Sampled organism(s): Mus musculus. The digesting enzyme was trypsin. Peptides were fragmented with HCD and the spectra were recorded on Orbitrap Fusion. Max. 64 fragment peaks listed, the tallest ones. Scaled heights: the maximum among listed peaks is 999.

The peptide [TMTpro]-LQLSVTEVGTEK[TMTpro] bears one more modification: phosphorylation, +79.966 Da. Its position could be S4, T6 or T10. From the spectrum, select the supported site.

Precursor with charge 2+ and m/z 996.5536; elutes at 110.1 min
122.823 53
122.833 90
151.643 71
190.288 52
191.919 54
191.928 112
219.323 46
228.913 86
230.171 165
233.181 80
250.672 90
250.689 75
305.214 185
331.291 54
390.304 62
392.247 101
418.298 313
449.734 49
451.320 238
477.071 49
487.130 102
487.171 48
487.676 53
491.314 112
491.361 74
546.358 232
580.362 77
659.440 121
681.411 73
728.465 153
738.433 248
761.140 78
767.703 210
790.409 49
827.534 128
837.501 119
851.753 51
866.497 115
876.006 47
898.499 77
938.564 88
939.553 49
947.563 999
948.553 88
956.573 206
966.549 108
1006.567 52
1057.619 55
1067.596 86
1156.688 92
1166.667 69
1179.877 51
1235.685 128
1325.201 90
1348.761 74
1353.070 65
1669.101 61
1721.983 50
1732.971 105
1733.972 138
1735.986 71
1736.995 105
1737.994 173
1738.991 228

Fits S4, not T6: y7 at 1067.596 and y8 at 1166.667. ion(s): y4 at 738.433, y5 at 837.501 and y6 at 966.549 | fits: S4 | does not fit: T10. Modification site S4, peptide [TMTpro]-LQLS[Phospho]VTEVGTEK[TMTpro].

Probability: 99%
Annotation: 305.214: cleaved tag; 390.304: a1; 418.298: b1; 451.320: y1; 546.358: b2; 580.362: y2; 659.440: b3; 681.411: y3; 728.465: b4-H3PO4; 738.433: y4; 827.534: b5-H3PO4; 837.501: y5; 947.563: precursor-H3PO4²⁺; 966.549: y6; 1057.619: b7-H3PO4; 1067.596: y7; 1156.688: b8-H3PO4; 1166.667: y8; 1235.685: y9-H3PO4; 1348.761: y10-H3PO4